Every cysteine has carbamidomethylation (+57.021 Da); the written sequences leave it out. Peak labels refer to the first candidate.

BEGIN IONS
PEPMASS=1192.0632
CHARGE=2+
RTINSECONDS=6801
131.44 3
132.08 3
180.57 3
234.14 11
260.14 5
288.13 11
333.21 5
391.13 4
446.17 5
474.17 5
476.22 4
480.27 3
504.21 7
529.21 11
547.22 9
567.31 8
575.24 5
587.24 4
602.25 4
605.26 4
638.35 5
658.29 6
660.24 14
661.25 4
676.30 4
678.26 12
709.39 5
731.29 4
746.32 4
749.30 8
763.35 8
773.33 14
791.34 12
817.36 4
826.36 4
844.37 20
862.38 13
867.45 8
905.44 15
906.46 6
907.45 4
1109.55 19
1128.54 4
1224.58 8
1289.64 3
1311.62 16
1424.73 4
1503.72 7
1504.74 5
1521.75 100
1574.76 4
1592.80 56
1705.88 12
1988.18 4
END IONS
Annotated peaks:
234.14  y2
333.21  y3
480.27  y4
567.31  y5
638.35  y6
709.39  y7
867.45  y9
1109.55  y12
1224.58  y13
1311.62  y14
1521.75  y16
1592.80  y17
1705.88  y18
288.13  b2
547.22  b5
678.26  b6
791.34  b7
862.38  b8
1503.72  y16-H2O
1504.74  y16-NH3
1574.76  y17-H2O
529.21  b5-H2O
660.24  b6-H2O
773.33  b7-H2O
844.37  b8-H2O
260.14  a2
763.35  a7
391.13  int. SGDM
446.17  int. WSGD
Putative peptide: TWSGDMIAPLSDGGQGTAASFVSK, probability 99%
PTMs: none
Mass error: -1.8 ppm
Explained intensity: 78%
Cleavages seen: 15 of 23
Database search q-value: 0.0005
Observed mass: 2382.112 Da

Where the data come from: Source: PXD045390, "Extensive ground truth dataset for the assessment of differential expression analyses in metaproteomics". The enzyme used for digestion was trypsin. Mass spectrometer: Orbitrap Exploris 480. Fragmentation method: HCD.